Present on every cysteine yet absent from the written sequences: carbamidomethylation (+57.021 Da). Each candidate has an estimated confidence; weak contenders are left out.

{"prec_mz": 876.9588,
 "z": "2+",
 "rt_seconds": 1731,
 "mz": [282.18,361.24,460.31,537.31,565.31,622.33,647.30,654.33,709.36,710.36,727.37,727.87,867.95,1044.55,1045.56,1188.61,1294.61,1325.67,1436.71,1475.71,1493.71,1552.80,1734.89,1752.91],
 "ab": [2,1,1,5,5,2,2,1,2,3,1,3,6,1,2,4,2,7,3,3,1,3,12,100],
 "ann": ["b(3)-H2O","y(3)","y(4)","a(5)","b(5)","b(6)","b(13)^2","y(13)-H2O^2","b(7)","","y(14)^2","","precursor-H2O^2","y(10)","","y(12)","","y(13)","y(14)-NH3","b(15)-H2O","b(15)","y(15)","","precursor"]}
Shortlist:
  VTVQHGSPATEGEVTLK, confident
Calculated mass: 1751.9054 Da | Mass error: -1.3 ppm | Share of listed intensity explained: 87% | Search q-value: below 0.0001 | Precursor neutral mass: 1751.903 Da | Order not shown by the fragments: V1-T2, P8-E13, L16-K17

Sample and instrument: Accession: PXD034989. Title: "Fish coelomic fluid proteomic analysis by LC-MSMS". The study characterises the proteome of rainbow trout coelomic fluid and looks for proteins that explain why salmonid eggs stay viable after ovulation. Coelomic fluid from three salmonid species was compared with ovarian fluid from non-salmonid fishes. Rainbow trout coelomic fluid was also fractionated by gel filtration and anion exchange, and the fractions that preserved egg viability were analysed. Digestion of the proteins employed trypsin. Which instrument? timsTOF Pro.